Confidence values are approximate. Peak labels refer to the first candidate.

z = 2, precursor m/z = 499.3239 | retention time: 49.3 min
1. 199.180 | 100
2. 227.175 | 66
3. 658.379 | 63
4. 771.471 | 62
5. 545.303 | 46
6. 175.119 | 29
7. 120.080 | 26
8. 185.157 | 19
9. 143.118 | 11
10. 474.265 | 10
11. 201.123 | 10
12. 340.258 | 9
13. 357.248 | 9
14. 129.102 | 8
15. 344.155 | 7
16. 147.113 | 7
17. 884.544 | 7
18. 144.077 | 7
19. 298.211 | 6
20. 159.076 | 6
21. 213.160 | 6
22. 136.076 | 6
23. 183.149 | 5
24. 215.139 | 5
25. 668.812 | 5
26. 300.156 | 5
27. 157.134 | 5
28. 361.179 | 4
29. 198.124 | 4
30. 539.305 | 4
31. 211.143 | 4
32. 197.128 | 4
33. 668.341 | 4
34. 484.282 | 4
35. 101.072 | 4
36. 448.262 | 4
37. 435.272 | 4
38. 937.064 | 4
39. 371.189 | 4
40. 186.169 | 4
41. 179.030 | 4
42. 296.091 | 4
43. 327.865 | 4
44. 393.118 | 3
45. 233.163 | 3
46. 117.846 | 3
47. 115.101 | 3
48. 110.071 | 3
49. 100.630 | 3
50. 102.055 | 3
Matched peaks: 175.12 [y1 +R]; 361.18 [y2 +E(+57.02)]; 474.27 [y3 +L]; 545.30 [y4 +A]; 658.38 [y5 +L]; 771.47 [y6 +I]; 884.54 [y7 +L]; 227.18 [b2 +LL]; 340.26 [b3 +I]; 344.16 [y2-NH3]; 199.18 [a2]; 298.21 [int ILA]; 300.16 [int LE(+57.02)]; 371.19 [int ALE(+57.02)]
Candidate sequences:
  LLILALE(+57.02)R - very likely, 90%
Modified residues: carbamidomethylation on E7
Precursor mass error: +0.1 ppm
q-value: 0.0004
Source protein: Pre-mRNA-processing-splicing factor 8 (PRPF8, Q6P2Q9)
Location: 838-845
Precursor neutral mass: 996.633 Da

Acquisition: organism=Homo sapiens. RIPA/IP buffer lysis, anti-Flag M2 magnetic bead pull-down, 3xFlag peptide elution, reduction, alkylation, trypsin digestion, C18 desalting; LC-MS/MS on Q Exactive. Sample conditions: strain: U2OS; material: cells; genotype: stable expression of 3xFlag-tagged C3orf33; treatment: anti-Flag affinity purification; medium: DMEM high glucose with 10% FBS; extract: anti-Flag bead eluate (3xFlag peptide competition). Enzyme used for proteolysis: trypsin. The experiment used Q Exactive as its mass spectrometer.